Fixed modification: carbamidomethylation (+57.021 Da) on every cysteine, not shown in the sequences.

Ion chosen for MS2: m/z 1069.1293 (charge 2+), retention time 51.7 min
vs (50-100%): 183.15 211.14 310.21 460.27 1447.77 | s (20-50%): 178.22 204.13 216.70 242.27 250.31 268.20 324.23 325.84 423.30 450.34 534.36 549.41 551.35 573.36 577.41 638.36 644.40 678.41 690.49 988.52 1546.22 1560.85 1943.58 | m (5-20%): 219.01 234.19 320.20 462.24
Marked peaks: no assignments
Ranking: no peptide assigned
Observed mass: 2136.244 Da

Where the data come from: Organism of origin: Flavobacterium johnsoniae UW101. Experimental condition: strain: UW101; material: soluble fraction; extract: SDS-PAGE gel bands, trypsin digest. Protein cleavage by trypsin. Acquisition was done on Orbitrap Fusion Lumos.